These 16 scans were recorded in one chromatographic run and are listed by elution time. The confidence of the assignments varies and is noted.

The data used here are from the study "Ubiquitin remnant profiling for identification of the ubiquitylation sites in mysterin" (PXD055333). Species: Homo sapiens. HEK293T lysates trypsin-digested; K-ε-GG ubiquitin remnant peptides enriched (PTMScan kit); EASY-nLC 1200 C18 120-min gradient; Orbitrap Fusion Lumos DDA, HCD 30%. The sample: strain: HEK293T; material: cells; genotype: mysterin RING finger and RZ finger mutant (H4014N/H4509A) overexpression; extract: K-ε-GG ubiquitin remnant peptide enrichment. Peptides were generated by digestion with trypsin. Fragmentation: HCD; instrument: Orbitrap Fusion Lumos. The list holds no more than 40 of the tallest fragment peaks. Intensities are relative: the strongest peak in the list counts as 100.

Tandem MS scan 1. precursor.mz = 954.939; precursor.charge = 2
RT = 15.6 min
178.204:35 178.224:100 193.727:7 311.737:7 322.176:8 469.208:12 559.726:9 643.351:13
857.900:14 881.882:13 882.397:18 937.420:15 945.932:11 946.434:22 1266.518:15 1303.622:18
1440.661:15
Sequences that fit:
#1 GHHHHHHEAADSSHGKK (0.90)
Protein match: Putative RNA-binding protein 15B (RBM15B, Q8NDT2); Residues the ladder does not order: G1-H2, H6-D11, S12-K16
Identified fragments:
ion	m/z
b4+	469.208
y6+	643.351
y15++	857.900
b16++	881.882
precursor-H2O++	945.932
precursor-NH3++	946.434
b11+	1266.518
y12+	1303.622
y13+	1440.661

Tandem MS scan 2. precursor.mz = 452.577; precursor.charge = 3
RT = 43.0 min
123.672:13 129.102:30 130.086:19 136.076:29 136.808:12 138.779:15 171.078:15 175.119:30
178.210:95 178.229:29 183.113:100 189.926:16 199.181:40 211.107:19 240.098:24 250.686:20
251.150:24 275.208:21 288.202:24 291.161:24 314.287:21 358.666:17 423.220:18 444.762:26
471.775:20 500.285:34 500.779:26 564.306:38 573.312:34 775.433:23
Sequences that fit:
#1 (-17.03)-QVEQLEK(+114.04)EKK (0.45)
#2 (-17.03)-QVEQLEKEK(+114.04)K (0.40)
These differ only in where the modification sits.
Protein match: Eukaryotic translation initiation factor 3 subunit A (EIF3A, Q14152)
Identified fragments for the first candidate:
ion	m/z
y1-H2O+	129.102
y1-NH3+	130.086
a2+	183.113
b2+	211.107
y2+	275.208
y6++	444.762
internal K(+114.04)EK	500.285
y8-H2O++	564.306
y8++	573.312
y5+	775.433

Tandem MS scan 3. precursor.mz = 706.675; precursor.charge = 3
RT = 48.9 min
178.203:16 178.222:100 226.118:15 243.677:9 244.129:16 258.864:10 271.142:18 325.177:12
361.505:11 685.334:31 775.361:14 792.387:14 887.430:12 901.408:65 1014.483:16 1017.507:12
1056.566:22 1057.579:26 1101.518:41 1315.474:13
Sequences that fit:
#1 DKTGSSAQK(+114.04)SLSEYNNFK (0.90)
Protein match: DNA-directed RNA polymerase II subunit RPB1 (POLR2A, P24928); Residues the ladder does not order: D1-K2, G4-Q8, S12-E13, Y14-K18
Identified fragments:
ion	m/z
b2-H2O+	226.118
b2+	244.129
y5+	685.334
b8+	775.361
y15++	887.430
y7+	901.408
y8+	1014.483
b9+	1017.507
y9+	1101.518

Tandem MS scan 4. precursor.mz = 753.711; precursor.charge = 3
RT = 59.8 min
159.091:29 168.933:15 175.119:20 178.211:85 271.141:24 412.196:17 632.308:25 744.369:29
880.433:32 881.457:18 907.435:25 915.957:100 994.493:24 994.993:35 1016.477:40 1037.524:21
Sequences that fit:
#1 WK(+114.04)ALIEMEKQQQDQVDR (0.90)
Protein match: Non-POU domain-containing octamer-binding protein (NONO, Q15233); Residues the ladder does not order: W1-K2, L4-K9, D13-D16
Identified fragments:
ion	m/z
immonium W	159.091
y1+	175.119
b2-NH3+	412.196
y5+	632.308
y14++	880.433
y15-NH3++	907.435
y15++	915.957
y8+	1016.477

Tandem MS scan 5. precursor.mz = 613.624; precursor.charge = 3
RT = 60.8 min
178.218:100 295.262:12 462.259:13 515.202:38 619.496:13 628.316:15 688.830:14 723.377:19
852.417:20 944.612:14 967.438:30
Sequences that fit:
#1 K(+114.04)QQELMDENFDLSK (0.90)
Protein match: Calcium-binding and coiled-coil domain-containing protein 2 (CALCOCO2, Q13137); Residues the ladder does not order: K1-E4, L5-M6, N9-F10, D11-K14
Identified fragments:
ion	m/z
y4+	462.259
b4+	628.316
y6+	723.377
y7+	852.417
y8+	967.438

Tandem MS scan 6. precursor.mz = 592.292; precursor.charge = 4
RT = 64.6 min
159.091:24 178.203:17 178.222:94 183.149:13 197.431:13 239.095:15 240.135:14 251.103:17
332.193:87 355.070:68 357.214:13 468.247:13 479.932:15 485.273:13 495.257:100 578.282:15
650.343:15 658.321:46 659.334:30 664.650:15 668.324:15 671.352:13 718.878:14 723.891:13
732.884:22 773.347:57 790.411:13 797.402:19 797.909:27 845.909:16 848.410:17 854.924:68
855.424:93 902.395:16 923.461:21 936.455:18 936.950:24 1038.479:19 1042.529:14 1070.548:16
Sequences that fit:
#1 KVEQWK(+114.04)EKFFEDYYGQK (0.85)
#2 KVEQWKEK(+114.04)FFEDYYGQK (0.15)
These differ only in where the modification sits.
Protein match: Polycomb group protein ASXL1 (ASXL1, Q8IXJ9); Residues the ladder does not order: K1-E3, K6-E7, K8-F10, G15-K17
Identified fragments for the first candidate:
ion	m/z
immonium W	159.091
y3+	332.193
b3+	357.214
b4-NH3+	468.247
b4+	485.273
y4+	495.257
b9-H2O++	650.343
y5+	658.321
b5+	671.352
b10++	732.884
y6+	773.347
b11++	797.402
b11++ isotope	797.909
b12-H2O++	845.909
y12++	848.410
b12++	854.924
b12++ isotope	855.424
y7+	902.395
b13++	936.455
b13++ isotope	936.950
b7+	1042.529

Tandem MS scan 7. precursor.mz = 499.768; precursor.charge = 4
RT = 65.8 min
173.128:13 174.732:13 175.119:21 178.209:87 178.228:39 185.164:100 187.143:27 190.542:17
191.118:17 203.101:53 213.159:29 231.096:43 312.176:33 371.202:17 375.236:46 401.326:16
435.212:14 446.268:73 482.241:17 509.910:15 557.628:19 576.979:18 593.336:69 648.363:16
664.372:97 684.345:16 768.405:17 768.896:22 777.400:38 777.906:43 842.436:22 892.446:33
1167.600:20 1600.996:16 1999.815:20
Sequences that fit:
#1 VITEEEKNFK(+114.04)AFASLR (0.60)
#2 VITEEEK(+114.04)NFKAFASLR (0.40)
These differ only in where the modification sits.
Protein match: Large ribosomal subunit protein eL13 (RPL13, P26373)
Identified fragments for the first candidate:
ion	m/z
y1+	175.119
a2+	185.164
internal TE-CO	203.101
b2+	213.159
internal TE	231.096
y3+	375.236
y4+	446.268
y5+	593.336
y10++	648.363
y6+	664.372
y12-H2O++	768.405
y12-NH3++	768.896
y12++	777.400
y12++ isotope	777.906
y14++	892.446
y9+	1167.600

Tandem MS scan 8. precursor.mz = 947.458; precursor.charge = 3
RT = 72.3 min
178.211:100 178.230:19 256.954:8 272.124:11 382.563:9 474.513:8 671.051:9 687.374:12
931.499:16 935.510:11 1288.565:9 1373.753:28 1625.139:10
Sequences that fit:
#1 GDVMSTAC(+57.02)GTPGYVAPEVLAQK(+114.04)PYSK (0.40)
#2 GDVMSTAC(+57.02)GTPGYVAPEVLAQKPYSK(+114.04) (0.20)
These differ only in where the modification sits.
Identified fragments for the first candidate:
ion	m/z
b3+	272.124
y11++	687.374
y7+	935.510
y11+	1373.753

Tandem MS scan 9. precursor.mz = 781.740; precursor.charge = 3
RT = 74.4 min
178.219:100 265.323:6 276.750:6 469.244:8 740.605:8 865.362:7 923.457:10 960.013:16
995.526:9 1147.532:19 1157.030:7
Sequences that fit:
#1 (-17.03)-QK(+114.04)ASGDSARPVLLQVAESAYR (0.60)
Identified fragments:
ion	m/z
y8+	923.457
y18++	960.013
y19++	995.526

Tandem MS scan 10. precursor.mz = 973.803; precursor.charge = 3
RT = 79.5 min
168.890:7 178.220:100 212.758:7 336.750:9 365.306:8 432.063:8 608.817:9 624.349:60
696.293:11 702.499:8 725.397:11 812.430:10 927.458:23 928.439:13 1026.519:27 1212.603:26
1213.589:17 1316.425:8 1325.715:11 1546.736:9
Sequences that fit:
#1 M(+15.99)FC(+57.02)QLAK(+114.04)TC(+57.02)PVQLWVDSTPPPGTR (0.90)
Protein match: Cellular tumor antigen p53 (TP53, P04637); Residues the ladder does not order: M1-L5, A6-L13, P19-R24
Identified fragments:
ion	m/z
y6+	624.349
b5+	696.293
y7+	725.397
y8+	812.430
y9+	927.458
y10+	1026.519
y11+	1212.603

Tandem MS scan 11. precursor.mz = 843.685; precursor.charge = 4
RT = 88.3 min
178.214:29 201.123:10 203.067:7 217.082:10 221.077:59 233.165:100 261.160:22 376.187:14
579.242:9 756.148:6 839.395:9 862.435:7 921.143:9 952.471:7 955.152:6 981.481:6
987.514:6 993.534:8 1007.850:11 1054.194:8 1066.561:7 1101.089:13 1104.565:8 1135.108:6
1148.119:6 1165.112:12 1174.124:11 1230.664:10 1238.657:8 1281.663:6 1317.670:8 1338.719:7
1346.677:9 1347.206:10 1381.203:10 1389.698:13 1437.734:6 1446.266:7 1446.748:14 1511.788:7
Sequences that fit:
#1 FIDTSQFILNRLEQTQK(+114.04)SKPVFSESLSD (0.35)
#2 FIDTSQFILNRLEQTQKSK(+114.04)PVFSESLSD (0.25)
These differ only in where the modification sits.
Identified fragments for the first candidate:
ion	m/z
internal SL	201.123
y2-H2O+	203.067
internal DT	217.082
y2+	221.077
a2+	233.165
b2+	261.160
b3+	376.187
b7+	839.395
b8+	952.471
y12+	1437.734

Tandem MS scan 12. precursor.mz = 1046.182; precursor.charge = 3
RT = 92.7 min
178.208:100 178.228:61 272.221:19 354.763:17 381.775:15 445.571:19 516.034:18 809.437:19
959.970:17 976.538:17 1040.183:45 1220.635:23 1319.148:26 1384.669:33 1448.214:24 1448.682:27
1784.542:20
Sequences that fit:
#1 QLQMDEMKQTIAK(+114.04)QEEDLETMTILR (0.30)
#2 QLQMDEMK(+114.04)QTIAKQEEDLETMTILR (0.30)
These differ only in where the modification sits.
Identified fragments for the first candidate:
ion	m/z
y8+	976.538
precursor-H2O+++	1040.183
y10+	1220.635
y23++	1448.214

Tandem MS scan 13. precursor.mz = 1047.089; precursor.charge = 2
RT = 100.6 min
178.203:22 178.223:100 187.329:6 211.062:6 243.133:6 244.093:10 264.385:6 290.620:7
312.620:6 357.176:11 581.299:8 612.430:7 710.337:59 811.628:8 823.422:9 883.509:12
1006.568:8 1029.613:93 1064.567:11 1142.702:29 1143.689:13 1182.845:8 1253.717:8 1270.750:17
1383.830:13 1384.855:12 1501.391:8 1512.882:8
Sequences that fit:
#1 (-17.03)-QILENELQIPVSK(+114.04)MLLK (0.90)
Protein match: FAS-associated factor 1 (FAF1, Q9UNN5); Residues the ladder does not order: Q1-N5, P10-K17
Identified fragments:
ion	m/z
internal LE	243.133
internal EN	244.093
internal LEN	357.176
b5+	581.299
b6+	710.337
b7+	823.422
y8+	1029.613
b9+	1064.567
y9+	1142.702
y10-NH3+	1253.717
y10+	1270.750
y11+	1383.830
y12+	1512.882

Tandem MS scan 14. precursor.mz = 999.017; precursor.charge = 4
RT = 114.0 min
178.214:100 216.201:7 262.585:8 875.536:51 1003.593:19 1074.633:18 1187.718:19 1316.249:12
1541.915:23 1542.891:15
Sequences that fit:
#1 DVLK(+114.04)EEGVSFLINTFEGGGC(+57.02)GQPSGILAQPTLLYLR (0.60)
Identified fragments:
ion	m/z
y7+	875.536
y8+	1003.593
y9+	1074.633
y10+	1187.718
y14+	1541.915

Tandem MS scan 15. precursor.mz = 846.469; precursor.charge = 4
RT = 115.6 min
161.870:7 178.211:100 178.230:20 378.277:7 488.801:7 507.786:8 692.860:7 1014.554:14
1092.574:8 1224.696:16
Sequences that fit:
#1 VIPLEDPLGPAVITLLLDEC(+57.02)PLPTK(+114.04)DALQK (0.50)
#2 VIPLEDPLGPAVITLLLDEC(+57.02)PLPTKDALQK(+114.04) (0.10)
These differ only in where the modification sits.
Identified fragments for the first candidate:
ion	m/z
y8++	507.786
y11++	692.860
y8+	1014.554
y10+	1224.696

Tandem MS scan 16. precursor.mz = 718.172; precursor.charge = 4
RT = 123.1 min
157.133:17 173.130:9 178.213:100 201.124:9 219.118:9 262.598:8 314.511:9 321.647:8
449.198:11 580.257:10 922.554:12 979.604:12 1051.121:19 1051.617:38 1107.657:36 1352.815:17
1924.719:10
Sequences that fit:
#1 ALGDVTVLGSLLLQHLLHFSTPGLVLR (0.60)
Identified fragments:
ion	m/z
a2+	157.133
y16++	922.554
y19++	1051.121
y19++ isotope	1051.617
y20++	1107.657
y12+	1352.815